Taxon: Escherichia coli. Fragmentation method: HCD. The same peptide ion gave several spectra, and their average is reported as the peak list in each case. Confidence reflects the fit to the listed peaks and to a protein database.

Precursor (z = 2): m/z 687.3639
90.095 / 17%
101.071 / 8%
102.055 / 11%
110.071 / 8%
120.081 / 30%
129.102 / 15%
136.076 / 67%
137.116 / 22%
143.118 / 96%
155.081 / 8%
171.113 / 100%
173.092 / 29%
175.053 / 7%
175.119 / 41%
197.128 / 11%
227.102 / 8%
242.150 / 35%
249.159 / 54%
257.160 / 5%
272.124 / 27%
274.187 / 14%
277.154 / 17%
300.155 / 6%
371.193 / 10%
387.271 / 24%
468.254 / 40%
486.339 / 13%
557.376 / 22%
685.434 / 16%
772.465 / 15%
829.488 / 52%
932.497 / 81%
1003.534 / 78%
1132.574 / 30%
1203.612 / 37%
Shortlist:
  AVAEACGSQAVIVR, probability 99%
Elemental formula: C57H100N18O19S; Bond coverage: 12 of 13; Protein: Phosphoenolpyruvate-protein phosphotransferase (ptsI, P08839); Taxon: Escherichia coli; Order not fixed by the main ion series: A1-V2
Peak identities: Imm-Q 101.071; Imm-E 102.055; a2 143.118; b2 171.113; internal AC 175.053; y1 175.119; b3 242.150; y2-NH3 257.160; internal AEA 272.124; y2 274.187; internal VAE 300.155; b4 371.193; y3 387.271; y4 486.339; y5 557.376; y6 685.434; y7 772.465; y8 829.488; y9 932.497; y10 1003.534; y11 1132.574; y12 1203.612